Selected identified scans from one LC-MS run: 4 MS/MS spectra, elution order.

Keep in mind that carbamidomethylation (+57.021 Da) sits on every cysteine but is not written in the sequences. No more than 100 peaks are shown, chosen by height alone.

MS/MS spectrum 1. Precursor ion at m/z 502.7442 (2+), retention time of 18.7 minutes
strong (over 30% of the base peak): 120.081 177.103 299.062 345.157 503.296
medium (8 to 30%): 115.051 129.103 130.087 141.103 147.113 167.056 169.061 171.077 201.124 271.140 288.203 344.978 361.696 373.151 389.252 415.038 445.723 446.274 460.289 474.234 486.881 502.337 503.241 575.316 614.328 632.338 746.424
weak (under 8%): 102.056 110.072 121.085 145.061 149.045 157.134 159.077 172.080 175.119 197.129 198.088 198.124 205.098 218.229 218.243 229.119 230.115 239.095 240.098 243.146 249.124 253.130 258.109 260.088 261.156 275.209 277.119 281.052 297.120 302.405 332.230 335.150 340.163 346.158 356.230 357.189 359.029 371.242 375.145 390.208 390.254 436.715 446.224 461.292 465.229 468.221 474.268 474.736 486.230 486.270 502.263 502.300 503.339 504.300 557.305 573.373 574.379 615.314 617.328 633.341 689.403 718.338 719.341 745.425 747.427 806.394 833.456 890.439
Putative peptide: [Gln->pyro-Glu]-QGGFENK[GG]K
Probability: 98%
Alternative assignments: none
Peaks accounted for: imm E (102.06); imm F (120.08); imm F iso1 (121.09); y1-18 (129.10); y1-17 (130.09); y1 (147.11); b2 (169.06); a3 (198.09); a4 (345.16); a4 iso1 (346.16); y2-18 (371.24); b4 (373.15); y2 (389.25); y5^2 (390.21); y2 iso1 (390.25); int(ENK[GG]-18) (468.22); int(ENK[GG]) (486.23); y3-17 (486.27); y4-18 (614.33); y4-17 (615.31); y4 (632.34); y4 iso1 (633.34)

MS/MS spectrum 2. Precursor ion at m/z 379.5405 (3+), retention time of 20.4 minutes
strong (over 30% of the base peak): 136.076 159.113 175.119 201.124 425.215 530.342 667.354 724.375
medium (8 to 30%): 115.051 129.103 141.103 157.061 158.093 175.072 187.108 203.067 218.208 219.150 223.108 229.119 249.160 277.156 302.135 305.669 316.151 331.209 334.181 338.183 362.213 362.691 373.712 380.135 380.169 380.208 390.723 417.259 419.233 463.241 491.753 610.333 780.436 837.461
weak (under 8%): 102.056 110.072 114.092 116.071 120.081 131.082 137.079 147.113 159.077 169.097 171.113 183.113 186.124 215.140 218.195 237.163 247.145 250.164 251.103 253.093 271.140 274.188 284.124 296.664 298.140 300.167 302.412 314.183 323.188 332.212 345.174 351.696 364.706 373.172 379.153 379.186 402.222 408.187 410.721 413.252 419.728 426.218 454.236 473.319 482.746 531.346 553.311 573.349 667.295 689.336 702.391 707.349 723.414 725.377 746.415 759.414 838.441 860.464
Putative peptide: YLTGEK[GG]GVR
Probability: 99%
Alternative assignments: none
Peaks accounted for: imm E (102.06); imm Y (136.08); imm Y iso1 (137.08); y1-17 (158.09); y1 (175.12); a2 (249.16); a2 iso1 (250.16); y2 (274.19); b2 (277.16); y3-17 (314.18); y3 (331.21); y3 iso1 (332.21); y5^2 (351.70); y4 (573.35); y5 (702.39); y6 (759.41); y7 (860.46)

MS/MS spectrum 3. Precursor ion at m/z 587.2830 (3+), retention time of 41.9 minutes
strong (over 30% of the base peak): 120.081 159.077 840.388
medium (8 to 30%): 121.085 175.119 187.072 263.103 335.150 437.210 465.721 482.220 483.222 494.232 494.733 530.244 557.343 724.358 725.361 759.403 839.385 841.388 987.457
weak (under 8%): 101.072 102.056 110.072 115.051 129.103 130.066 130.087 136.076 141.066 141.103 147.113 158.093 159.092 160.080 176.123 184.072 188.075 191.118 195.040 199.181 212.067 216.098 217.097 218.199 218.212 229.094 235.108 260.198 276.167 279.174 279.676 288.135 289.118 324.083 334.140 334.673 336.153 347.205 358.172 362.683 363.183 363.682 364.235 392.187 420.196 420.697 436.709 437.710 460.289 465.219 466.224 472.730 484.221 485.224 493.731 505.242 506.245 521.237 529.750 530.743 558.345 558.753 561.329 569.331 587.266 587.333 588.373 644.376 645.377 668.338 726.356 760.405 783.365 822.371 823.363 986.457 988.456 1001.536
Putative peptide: NNESQWK[GG]DSPLATR
Probability: 99%
Alternative assignments: none
Peaks accounted for: imm Q (101.07); imm E (102.06); y1-17 (158.09); imm W (159.09); y1 (175.12); y1 iso1 (176.12); b2-17 (212.07); b2 (229.09); y2 (276.17); y5^2 (279.17); y5^2 iso1 (279.68); y3 (347.21); y4 (460.29); y5 (557.34); y5 iso1 (558.35); y6 (644.38); y6 iso1 (645.38); y7 (759.40); y7 iso1 (760.41); y8 (1001.54)

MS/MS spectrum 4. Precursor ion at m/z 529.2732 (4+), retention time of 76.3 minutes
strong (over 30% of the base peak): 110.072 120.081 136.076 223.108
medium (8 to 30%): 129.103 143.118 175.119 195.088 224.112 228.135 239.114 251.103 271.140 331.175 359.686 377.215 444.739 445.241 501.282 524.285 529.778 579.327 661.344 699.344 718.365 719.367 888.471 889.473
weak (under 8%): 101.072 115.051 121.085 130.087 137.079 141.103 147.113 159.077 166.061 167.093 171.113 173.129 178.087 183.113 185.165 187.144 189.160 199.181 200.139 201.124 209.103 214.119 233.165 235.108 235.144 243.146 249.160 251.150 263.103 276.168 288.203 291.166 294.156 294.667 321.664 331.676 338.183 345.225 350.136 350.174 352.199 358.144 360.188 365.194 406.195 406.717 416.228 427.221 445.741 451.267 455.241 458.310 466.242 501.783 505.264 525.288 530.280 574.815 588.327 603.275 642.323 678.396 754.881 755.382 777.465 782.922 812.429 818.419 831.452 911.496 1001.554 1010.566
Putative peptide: SYIK[GG]GTSDFLGLGHFTTR
Probability: 99%
Alternative assignments: none
Peaks accounted for: imm H (110.07); imm F (120.08); imm F iso1 (121.09); imm Y (136.08); imm Y iso1 (137.08); int(LG-28) (143.12); int(GT) (159.08); int(GH-28) (167.09); int(LG) (171.11); y1 (175.12); int(GH) (195.09); a2 (223.11); a2 iso1 (224.11); int(GLG) (228.14); int(DF-28) (235.11); b2 (251.10); int(DF) (263.10); y2 (276.17); y5^2 (331.18); y5^2 iso1 (331.68); int(SDF) (350.14); int(FTT) (350.17); y6^2 (359.69); y6^2 iso1 (360.19); int(GLGH) (365.19); y3 (377.22); y7^2 (416.23); y8^2 (444.74); y8^2 iso1 (445.24); y8^2 iso2 (445.74); int(LGHF) (455.24); y9^2 (501.28); y9^2 iso1 (501.78); y4 (524.29); y4 iso1 (525.29); y10^2 (574.82); b11^2 (642.32); y5 (661.34); y6 (718.37); y6 iso1 (719.37); y14^2 (754.88); y14^2 iso1 (755.38); y7 (831.45); y8 (888.47); y8 iso1 (889.47); y9 (1001.55)

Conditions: Sample source (organism): Homo sapiens. Sample details: strain: U2OS; material: cells; treatment: MG132 (proteasome inhibitor); dose: 10 µM; time: 4 h; medium: DMEM with 10% fetal bovine serum; extract: diGly (K-ε-GG) antibody enrichment; fraction: pool P2. Digestion enzyme: trypsin. Instrument used: Q Exactive. Fragmentation used: HCD.